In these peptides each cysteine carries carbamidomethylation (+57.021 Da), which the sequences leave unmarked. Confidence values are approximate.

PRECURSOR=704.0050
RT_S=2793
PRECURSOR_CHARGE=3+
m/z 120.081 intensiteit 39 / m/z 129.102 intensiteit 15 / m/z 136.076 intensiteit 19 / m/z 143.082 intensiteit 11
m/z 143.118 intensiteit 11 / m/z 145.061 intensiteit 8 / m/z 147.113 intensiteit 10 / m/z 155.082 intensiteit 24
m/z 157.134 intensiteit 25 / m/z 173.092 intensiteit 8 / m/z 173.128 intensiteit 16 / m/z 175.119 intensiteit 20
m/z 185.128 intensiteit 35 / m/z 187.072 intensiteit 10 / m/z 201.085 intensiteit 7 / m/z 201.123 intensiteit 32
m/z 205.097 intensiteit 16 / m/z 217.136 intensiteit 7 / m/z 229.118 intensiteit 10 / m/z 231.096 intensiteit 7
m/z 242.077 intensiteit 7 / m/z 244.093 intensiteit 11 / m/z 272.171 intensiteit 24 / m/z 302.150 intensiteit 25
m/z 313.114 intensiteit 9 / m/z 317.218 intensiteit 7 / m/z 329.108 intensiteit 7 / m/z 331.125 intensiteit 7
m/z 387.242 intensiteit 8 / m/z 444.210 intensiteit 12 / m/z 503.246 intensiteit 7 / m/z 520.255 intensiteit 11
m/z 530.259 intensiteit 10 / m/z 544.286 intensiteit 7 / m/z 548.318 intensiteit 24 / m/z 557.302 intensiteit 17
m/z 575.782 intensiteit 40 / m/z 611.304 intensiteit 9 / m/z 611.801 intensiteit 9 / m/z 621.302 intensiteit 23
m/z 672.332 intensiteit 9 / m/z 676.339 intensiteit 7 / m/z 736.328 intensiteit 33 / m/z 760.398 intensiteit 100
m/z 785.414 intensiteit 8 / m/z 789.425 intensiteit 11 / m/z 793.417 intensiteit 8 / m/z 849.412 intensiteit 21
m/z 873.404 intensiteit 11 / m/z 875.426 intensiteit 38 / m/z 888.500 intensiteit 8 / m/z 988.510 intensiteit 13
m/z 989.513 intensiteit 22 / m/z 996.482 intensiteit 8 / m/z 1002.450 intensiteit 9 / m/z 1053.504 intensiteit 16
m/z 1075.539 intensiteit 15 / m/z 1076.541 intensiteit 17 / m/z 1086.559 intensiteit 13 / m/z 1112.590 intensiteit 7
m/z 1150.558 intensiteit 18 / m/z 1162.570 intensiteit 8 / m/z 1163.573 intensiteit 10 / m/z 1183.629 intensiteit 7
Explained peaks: y1 (175.119), y5 (676.339), y6 (789.425), y7 (888.500), y9 (1112.590), y10 (1183.629), b2 (143.082), F immonium (120.081), Y immonium (136.076)
Peptide: AAENSGAYYASHVLQPEFR
Certainty: fairly confident
Other candidates: nothing close
Mods: none; Formula: C94H136N26O30; Monoisotopic mass: 2108.9916 Da; Error: +0.8 ppm; Bond coverage: 7 of 18; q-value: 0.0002

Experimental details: Cleavage enzyme: trypsin. Fragment spectra were generated by HCD and measured on Orbitrap Exploris 480.